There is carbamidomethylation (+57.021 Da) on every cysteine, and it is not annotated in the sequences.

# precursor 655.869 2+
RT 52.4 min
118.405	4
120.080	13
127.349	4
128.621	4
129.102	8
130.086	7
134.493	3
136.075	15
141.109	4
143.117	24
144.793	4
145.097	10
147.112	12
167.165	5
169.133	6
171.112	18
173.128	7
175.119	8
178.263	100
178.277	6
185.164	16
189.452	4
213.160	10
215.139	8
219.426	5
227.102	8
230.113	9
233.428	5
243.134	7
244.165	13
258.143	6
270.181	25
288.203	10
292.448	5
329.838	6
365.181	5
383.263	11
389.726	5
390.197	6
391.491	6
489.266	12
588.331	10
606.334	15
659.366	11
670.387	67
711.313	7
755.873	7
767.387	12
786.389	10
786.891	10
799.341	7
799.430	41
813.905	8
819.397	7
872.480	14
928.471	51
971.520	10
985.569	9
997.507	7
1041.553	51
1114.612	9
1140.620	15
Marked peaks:
| m/z | ion |
|---|---|
| 175.12 | y1 |
| 288.20 | y2 |
| 670.39 | y6 |
| 799.43 | y7 |
| 928.47 | y8 |
| 1041.55 | y9 |
| 1140.62 | y10 |
| 171.11 | b2 |
| 270.18 | b3 |
| 383.26 | b4 |
| 143.12 | a2 |
Possible peptides: {"AVVLEEPVGELR": "99%"}
PTMs: none; Formula: C58H99N15O19; Theoretical neutral mass: 1309.7242 Da; Intensity explained: 39%; Source protein: Phosphoribosylformylglycinamidine synthase (PFAS, A0A096P2U2); Neutral mass: 1309.723 Da

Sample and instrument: Recorded for this sample: organism: Papio (baboon). The protease here was trypsin. Mass spectrometer Orbitrap Fusion Lumos, fragmentation HCD.